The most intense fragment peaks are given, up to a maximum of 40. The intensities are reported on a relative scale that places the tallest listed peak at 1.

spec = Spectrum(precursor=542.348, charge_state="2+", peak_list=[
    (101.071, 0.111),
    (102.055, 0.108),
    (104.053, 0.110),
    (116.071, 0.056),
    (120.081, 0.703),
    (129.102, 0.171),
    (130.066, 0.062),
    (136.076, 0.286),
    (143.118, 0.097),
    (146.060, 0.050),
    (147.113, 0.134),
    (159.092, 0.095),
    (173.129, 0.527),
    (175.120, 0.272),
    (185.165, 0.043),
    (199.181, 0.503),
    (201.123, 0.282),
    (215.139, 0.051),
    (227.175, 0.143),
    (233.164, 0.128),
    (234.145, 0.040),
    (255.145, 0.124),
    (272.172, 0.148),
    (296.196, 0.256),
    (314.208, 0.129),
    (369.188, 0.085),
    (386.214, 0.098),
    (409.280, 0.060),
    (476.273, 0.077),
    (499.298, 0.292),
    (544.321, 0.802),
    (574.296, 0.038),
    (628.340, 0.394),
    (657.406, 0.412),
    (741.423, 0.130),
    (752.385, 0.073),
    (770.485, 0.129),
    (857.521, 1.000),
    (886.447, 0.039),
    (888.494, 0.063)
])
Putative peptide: LLSLLGLQAR
Posterior probability: 99%
Mods: none; Elemental formula: C49H90N14O13; Monoisotopic mass: 1082.6812 Da; Intensity explained: 56%; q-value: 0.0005; Organism: Trypanosoma brucei; Residues the ladder does not order: G6-A9
Interpreted peaks: 175.12: y1+; 544.32: y5+; 657.41: y6+; 770.49: y7+; 857.52: y8+; 227.18: b2+; 314.21: b3+; 296.20: b3-H2O+; 409.28: b4-H2O+; 199.18: a2+; 173.13: internal LS-CO; 201.12: internal LS; 101.07: Imm-Q

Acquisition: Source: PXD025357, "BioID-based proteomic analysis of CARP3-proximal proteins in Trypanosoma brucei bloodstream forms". organism=Trypanosoma brucei. Recorded for this sample: material: cells; time: bloodstream form. Enzymatic digestion was performed using trypsin. Acquired on Q Exactive. Fragment peaks have been charge-reduced to 1+ wherever their charge could be determined.